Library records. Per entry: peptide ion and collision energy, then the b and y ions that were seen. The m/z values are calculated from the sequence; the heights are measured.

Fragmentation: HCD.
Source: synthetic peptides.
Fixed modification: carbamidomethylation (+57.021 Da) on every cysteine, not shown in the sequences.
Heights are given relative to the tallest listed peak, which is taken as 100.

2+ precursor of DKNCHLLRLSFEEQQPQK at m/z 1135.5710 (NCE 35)
147.113=12 "y1"
244.129=12 "b2"
275.171=17 "y2"
358.172=7 "b3"
372.224=100 "y3"
518.203=3 "b4"
619.327=3 "b10^2"
655.262=11 "b5"
692.861=3 "b11^2"
757.384=15 "y6"
768.346=12 "b6"
821.904=15 "b13^2"
881.430=5 "b7"
885.933=14 "b14^2"
886.427=6 "y7"
949.963=5 "b15^2"
1014.010=3 "y16^2"
1037.531=8 "b8"
1078.057=5 "y17^2"

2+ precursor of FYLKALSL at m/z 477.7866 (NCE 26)
132.102=45 "y1"
219.134=33 "y2"
311.139=34 "b2"
424.223=7 "b3"
531.350=30 "y5"
623.355=5 "b5"
644.434=100 "y6"
736.439=12 "b6"
807.497=30 "y7"
823.471=21 "b7"

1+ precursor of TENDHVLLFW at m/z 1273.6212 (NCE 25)
352.166=2 "y2"
578.334=1 "y4"
597.226=36 "b5"
696.295=82 "b6"
809.379=74 "b7"
814.461=6 "y6"
922.463=100 "b8"
929.488=1 "y7"
1043.531=2 "y8"
1069.531=74 "b9"

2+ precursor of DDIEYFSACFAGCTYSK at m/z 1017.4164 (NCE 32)
147.113=18 "y1"
231.061=34 "b2"
234.145=44 "y2"
344.145=83 "b3"
397.208=16 "y3"
473.188=84 "b4"
498.256=36 "y4"
636.251=25 "b5"
658.286=26 "y5"
715.308=96 "y6"
783.320=10 "b6"
786.345=71 "y7"
870.352=14 "b7"
933.413=62 "y8"
1093.444=64 "y9"
1164.481=52 "y10"
1251.513=100 "y11"
1398.582=64 "y12"
1561.645=22 "y13"